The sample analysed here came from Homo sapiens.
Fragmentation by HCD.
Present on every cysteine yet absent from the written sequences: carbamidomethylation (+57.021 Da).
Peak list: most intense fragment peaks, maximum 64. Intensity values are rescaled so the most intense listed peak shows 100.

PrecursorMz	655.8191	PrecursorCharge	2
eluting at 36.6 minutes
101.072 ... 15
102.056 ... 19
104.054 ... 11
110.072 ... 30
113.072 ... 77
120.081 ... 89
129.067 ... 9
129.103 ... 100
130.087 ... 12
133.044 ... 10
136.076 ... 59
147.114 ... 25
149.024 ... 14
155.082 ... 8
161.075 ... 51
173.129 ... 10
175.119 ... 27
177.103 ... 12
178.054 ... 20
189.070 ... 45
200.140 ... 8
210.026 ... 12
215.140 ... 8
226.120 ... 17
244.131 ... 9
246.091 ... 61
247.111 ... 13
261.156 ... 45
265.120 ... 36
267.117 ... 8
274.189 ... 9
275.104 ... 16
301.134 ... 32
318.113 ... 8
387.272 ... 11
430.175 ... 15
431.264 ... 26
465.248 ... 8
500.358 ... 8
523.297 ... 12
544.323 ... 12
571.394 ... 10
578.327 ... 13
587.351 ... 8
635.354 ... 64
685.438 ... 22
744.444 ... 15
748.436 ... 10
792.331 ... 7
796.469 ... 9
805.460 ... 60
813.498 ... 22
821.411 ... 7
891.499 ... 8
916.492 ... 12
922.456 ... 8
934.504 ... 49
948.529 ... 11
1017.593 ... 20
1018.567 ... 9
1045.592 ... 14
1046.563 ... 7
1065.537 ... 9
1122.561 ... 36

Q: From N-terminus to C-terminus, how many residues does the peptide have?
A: The peptide has 13 residues.

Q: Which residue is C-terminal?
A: The residue is lysine (K).

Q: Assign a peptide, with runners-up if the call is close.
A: GMGMEGIGFGINK - 99%

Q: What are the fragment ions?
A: y1 147.114, y2 261.156, y4 431.264, y5 578.327, y6 635.354, y7 748.436, y8 805.460, y9 934.504, y10 1065.537, y11 1122.561, b2 189.070, b3 246.091, y1-H2O 129.103, y1-NH3 130.087, y2-NH3 244.131, y9-H2O 916.492, a2 161.075, int GME 318.113, Imm-E 102.056, Imm-M 104.054, Imm-F 120.081

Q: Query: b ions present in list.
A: b2 and b3.

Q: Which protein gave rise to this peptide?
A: Heterogeneous nuclear ribonucleoprotein M (HNRNPM, P52272), residues 333 to 345.

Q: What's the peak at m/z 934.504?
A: The ion y9 gives the peak at m/z 934.504; it corresponds to the last 9 residues (EGIGFGINK), charge 1+.